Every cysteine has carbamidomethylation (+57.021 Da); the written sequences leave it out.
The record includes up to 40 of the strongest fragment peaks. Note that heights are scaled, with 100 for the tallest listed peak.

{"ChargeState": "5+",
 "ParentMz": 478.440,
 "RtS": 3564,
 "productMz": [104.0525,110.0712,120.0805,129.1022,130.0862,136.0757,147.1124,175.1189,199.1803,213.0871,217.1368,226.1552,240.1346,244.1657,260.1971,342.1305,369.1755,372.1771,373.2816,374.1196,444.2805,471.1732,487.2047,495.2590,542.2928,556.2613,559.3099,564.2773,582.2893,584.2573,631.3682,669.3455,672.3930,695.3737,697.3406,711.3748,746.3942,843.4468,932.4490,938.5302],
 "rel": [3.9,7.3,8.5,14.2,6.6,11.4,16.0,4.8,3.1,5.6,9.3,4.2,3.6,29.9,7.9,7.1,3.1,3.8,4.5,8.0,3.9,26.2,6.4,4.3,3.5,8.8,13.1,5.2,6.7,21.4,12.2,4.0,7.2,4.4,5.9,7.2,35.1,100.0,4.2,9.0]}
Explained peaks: 175.1189 y1+ +R, 932.4490 y8+, 697.3406 y12-H2O++, 110.0712 imm H, 120.0805 imm F, 136.0757 imm Y
Proposed sequence: HSNYPALPPVHDKPEETGPFR
Probability: 45%
Alternatives: TDQYVFEVQFKGKNDNSQIK (10%)
The evidence is split between these peptides.
Precursor neutral mass: 2387.164 Da
Likely co-fragmented peptide: IPDEEILK (2+), giving 147.1124 y1+, 260.1971 y2+, 373.2816 y3+, 584.2573 b5+, 631.3682 y5+, 746.3942 y6+, 843.4468 y7+

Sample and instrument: Recorded for this sample: organism: Cuerna striata; material: spermatostyles (pooled from several males); extract: SDS-PAGE gel slice, in-gel tryptic digest; fraction: gel slice 3. The peptides result from digestion with trypsin. The data come from Orbitrap Fusion Lumos.